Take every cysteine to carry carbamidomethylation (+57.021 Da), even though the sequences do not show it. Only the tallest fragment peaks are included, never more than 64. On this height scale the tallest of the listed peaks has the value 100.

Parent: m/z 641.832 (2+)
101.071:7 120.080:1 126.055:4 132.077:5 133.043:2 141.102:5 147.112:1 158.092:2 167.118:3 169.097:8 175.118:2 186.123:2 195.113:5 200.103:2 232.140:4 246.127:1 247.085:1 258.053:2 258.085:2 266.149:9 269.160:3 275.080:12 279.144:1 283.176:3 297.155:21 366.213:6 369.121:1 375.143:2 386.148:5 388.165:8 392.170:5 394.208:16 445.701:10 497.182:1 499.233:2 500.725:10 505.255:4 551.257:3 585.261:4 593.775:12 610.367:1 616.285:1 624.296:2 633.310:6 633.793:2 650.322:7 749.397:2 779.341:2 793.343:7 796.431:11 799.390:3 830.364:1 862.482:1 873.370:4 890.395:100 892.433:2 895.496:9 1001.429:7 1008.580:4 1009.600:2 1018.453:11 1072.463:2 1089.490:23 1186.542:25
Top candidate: NCLVGENHLVK [90%]
Intensity explained: 13%
Bonds covered: 5 of 10
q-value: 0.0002
Measured neutral mass: 1281.649 Da
Residues the ladder does not order: N1-C2, G5-E6, N7-V10
Matched peaks: 147.11 [y1], 610.37 [y5], 796.43 [y7], 895.50 [y8], 1008.58 [y9], 275.08 [b2], 388.17 [b3], 258.05 [b2-NH3], 247.09 [a2], 633.31 [precursor-NH3++], 133.04 [imm(C(cam))]

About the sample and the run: Proteins were subjected to digestion with trypsin. Run on Orbitrap Fusion Lumos.